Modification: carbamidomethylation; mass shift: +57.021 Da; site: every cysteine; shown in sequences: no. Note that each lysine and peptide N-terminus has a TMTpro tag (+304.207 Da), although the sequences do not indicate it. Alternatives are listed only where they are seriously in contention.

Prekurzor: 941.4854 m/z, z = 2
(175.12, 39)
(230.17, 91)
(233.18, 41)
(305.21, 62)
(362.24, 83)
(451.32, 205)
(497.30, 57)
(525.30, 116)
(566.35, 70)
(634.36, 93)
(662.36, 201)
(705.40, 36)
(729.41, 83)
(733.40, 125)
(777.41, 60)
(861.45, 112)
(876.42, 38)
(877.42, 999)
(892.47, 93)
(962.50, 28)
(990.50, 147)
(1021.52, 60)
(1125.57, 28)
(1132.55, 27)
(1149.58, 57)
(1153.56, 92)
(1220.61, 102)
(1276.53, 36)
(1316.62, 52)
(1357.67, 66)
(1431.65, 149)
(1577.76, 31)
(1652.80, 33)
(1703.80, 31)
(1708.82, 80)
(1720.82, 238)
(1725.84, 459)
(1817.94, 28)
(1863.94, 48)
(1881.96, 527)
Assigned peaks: y1 451.32; y2 566.35; y3 729.41; y4 892.47; y5 1021.52; y6 1149.58; y7 1220.61; y8 1357.67; b1 362.24; b2 525.30; b3 662.36; b4 733.40; b5 861.45; b6 990.50; b7 1153.56; b8 1316.62; b9 1431.65; y6-NH3 1132.55; a2 497.30; a3 634.36; a4 705.40; a6 962.50; a7 1125.57; prec 1881.96; whole tag 305.21
Proposed sequence: GYHAQEYYDK - high, 99%
Modified residues: only the fixed ones | Monoisotopic mass: 1880.9554 Da | Mass error: +0.4 ppm | Share of listed intensity explained: 54% | Source protein: Alpha-1,4 glucan phosphorylase (PYGL, A0A9F2R5Y2) | Residues: 726-735 | Organism: Python bivittatus

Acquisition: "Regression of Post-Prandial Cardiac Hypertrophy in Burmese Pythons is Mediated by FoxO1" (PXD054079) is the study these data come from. The specimen is from Python bivittatus. Experimental condition: material: heart ventricle tissue; mixed: pooled feeding timepoints (TMT multiplex). Digested with trypsin. MS used: Q Exactive HF-X. Processing: isotope clusters collapsed and converted to charge 1; other peaks left as measured.